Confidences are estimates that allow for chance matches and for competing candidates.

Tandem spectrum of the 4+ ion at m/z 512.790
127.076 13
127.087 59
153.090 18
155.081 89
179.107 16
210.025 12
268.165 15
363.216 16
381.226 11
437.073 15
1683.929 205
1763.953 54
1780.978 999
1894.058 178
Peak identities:
- a(2)+, 127.087
- b(2)+, 155.081
- b(3)+, 268.165
- y(15)+, 1683.929
- y(16)-NH3+, 1763.953
- y(16)+, 1780.978
- y(17)+, 1894.058
Ranked matches: {"GPLPPLRPLSSTGYRPSPR": "possible"}

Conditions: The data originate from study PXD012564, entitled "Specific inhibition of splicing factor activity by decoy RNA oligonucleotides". Sample from Homo sapiens. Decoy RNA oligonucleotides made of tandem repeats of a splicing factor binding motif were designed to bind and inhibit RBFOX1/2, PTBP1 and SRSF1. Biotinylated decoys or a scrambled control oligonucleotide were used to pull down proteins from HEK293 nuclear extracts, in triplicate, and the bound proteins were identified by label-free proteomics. Proteins were proteolysed with trypsin. These spectra were measured on Q Exactive. Peaks come from MaxQuant's processed lists, in which most multiply charged fragments are given as 1+.